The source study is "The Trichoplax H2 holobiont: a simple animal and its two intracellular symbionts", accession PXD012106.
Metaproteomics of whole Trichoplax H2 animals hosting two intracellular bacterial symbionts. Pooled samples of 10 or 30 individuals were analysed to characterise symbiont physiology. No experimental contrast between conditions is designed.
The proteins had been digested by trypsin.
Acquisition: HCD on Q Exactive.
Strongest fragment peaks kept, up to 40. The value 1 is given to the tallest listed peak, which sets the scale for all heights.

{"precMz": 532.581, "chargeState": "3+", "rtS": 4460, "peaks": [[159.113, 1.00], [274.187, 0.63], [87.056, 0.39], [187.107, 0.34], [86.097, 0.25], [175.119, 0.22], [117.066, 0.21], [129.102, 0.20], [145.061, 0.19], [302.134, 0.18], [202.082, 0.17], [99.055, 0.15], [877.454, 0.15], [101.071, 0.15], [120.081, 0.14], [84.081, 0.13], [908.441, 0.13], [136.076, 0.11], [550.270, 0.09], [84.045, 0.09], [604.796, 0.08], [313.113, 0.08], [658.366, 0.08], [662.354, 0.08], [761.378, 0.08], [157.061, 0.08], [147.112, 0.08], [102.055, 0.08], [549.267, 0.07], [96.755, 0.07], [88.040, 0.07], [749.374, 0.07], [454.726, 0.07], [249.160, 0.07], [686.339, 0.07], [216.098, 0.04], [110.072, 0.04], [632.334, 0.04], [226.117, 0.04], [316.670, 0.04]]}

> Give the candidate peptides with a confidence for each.
1. GSNESNVFEDKDVR 99%

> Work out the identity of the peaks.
{"immonium E-H2O": 84.045, "immonium K-NH3": 84.081, "immonium N": 87.056, "immonium D": 88.040, "immonium E": 102.055, "a(2)": 117.066, "immonium F": 120.081, "b(2)": 145.061, "y(1)": 175.119, "y(2)": 274.187, "y(5)²⁺": 316.670, "y(7)²⁺": 454.726, "y(10)²⁺": 604.796, "y(5)": 632.334, "y(6)": 761.378, "y(7)": 908.441}